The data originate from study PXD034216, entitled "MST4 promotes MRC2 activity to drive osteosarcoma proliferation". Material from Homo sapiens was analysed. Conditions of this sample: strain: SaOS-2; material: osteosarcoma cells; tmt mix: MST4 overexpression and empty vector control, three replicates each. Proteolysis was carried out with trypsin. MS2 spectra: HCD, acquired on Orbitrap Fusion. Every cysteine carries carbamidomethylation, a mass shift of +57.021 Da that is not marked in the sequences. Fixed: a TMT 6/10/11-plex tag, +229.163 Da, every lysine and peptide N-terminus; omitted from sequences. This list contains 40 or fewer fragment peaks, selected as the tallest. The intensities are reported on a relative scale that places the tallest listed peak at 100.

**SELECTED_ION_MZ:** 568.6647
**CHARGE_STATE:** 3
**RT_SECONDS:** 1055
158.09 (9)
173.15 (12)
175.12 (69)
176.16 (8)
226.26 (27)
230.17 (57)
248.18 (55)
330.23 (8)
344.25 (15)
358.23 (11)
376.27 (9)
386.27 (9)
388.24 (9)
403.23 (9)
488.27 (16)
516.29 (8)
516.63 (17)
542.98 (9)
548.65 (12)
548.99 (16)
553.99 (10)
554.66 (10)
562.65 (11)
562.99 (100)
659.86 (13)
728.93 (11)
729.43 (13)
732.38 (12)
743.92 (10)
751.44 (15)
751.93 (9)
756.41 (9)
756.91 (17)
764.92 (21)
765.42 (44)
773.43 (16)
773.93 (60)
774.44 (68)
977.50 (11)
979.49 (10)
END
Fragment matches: y1+ +R at 175.12, y4++ +KNE at 388.24, y6++ +AE at 488.27, y9++ +ITE at 659.86, b1+ +R at 386.27, b9++ at 765.42, y1-NH3+ at 158.09, b9-NH3++ at 756.91, precursor-NH3+++ at 562.99, cleaved tag at 230.17
Peptide call: RITEAEKNER
Conf.: 90%
Next best: nothing close
Modifications: only the fixed ones
Elemental formula: C66[13C]8H128N20[15N]2O23
Calculated monoisotopic mass: 1702.9732 Da
Precursor error: -0.5 ppm
Taxon: Homo sapiens
Residues the ladder does not order: I2-E4, A5-E6, K7-E9